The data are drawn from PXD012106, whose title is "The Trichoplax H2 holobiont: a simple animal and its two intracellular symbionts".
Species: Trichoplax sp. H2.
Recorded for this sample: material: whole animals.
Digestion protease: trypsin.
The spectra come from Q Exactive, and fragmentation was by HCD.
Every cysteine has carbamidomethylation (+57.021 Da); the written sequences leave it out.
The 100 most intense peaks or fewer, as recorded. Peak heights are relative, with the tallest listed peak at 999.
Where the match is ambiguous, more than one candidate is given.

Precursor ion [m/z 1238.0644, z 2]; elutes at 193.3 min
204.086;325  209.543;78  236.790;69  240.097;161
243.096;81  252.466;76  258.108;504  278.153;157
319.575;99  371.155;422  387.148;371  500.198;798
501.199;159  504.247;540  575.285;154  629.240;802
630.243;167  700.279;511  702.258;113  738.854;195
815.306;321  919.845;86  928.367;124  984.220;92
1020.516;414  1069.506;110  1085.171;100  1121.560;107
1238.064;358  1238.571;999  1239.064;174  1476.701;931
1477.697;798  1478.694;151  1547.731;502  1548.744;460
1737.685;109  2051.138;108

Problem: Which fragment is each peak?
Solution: y2 (278.153); y4 (504.247); y5 (575.285); y9 (1020.516); y10 (1121.560); y13 (1476.701); y13²⁺ (738.854); y14 (1547.731); b2 (243.096); b3 (371.155); b4 (500.198); b5 (629.240); b6 (700.279); b7 (815.306); precursor²⁺ (1238.064); int(EQ-H2O) (240.097); int(EQ) (258.108); int(EQE) (387.148); b4 isotope (501.199); b5 isotope (630.243); precursor²⁺ isotope (1238.571); precursor²⁺ 2nd isotope (1239.064); y13 isotope (1477.697); y13 2nd isotope (1478.694); y14 isotope (1548.744)

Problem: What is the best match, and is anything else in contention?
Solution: [Acetyl]-AEQEEADIAPEETPGYKAPEMK (confidence 99%)

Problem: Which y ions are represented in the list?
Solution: y2, y4, y5, y9, y10, y13 and y14.